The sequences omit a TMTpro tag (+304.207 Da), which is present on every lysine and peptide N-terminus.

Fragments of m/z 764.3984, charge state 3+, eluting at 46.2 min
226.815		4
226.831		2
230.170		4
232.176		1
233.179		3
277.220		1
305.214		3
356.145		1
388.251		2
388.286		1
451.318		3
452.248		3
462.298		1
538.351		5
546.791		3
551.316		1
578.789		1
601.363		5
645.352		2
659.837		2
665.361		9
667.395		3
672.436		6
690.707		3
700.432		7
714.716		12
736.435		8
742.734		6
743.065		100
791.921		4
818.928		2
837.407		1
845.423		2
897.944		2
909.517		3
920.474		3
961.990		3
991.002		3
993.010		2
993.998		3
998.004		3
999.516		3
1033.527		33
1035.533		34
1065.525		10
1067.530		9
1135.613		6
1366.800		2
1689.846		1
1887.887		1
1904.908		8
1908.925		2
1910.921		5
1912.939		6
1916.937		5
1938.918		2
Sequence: M(ox)QEQYRPEEIESK
Confidence: strong
Modifications: oxidation on M1
Chemical formula: C86[13C]14H161N21[15N]4O33S
Precursor error: -1.2 ppm
Share of listed intensity explained: 39%
Cleavages seen: 8 of 12
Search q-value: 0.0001
Observed mass: 2290.173 Da
Stretches of unproven order: Q2-E3, Y5-R6, P7-E8, E9-I10
Peak labels: 451.32 [y1 +K], 538.35 [y2 +S], 667.40 [y3 +E], 909.52 [y5 +EI], 1135.61 [y7 +PE], 791.92 [y10^2 +QYR], 920.47 [y12^2 +QE], 452.25 [b1 +M(ox)], 837.41 [b4 +QEQ], 578.79 [b6^2 +YR], 645.35 [b3-CH4SO], 1689.85 [b11-CH4SO], 743.07 [precursor-CH4SO^3], 305.21 [intact tag]

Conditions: Proteolytic enzyme: trypsin. Spectra from Orbitrap Fusion Lumos.